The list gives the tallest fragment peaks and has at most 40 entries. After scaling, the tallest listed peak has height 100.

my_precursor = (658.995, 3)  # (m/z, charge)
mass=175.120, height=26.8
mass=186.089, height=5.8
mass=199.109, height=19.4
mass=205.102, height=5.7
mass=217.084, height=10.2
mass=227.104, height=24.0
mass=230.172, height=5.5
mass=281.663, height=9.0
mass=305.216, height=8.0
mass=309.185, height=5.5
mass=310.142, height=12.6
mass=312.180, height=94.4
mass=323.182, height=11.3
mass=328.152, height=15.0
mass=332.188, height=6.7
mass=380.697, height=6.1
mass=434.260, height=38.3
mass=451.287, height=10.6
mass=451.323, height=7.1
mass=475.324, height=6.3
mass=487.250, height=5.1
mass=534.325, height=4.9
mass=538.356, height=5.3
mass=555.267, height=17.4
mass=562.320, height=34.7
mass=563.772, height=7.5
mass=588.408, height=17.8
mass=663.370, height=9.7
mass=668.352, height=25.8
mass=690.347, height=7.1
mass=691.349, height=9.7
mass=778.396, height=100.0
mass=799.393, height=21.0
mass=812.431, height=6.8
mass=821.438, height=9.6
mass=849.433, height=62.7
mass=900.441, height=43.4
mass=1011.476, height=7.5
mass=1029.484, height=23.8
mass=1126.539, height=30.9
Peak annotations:
ion	m/z
y1	175.120
internal PE-CO	199.109
y3-H2O 2+	205.102
internal TD	217.084
internal PE	227.104
intact tag	305.216
internal PET-H2O	310.142
y2	312.180
internal PET	328.152
b1	434.260
a2	534.325
y4	555.267
b2	562.320
y9 2+	563.772
b3	663.370
y5	668.352
b4	778.396
y6	799.393
a5	821.438
b5	849.433
y7	900.441
y8-H2O	1011.476
y8	1029.484
y9	1126.539
Call: (tmtpro)-EQTDAPETMLQDHR
Probability correct: 0.99
Not ruled out: -
Share of listed intensity explained: 84%
Bonds covered: 12 of 13
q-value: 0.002
Protein: Receptor-type tyrosine-protein phosphatase N2 (Ptprn2, P80560)
Position in protein: 353-366
Species: Mus musculus
Residues whose order the peaks leave open: Q11-D12

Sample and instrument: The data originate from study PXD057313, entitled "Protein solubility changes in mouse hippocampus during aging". The sample was obtained from Mus musculus. Recorded for this sample: run type: fraction series; material: hippocampus; fraction: 10. Digestion: trypsin. These are HCD spectra acquired on Orbitrap Exploris 480.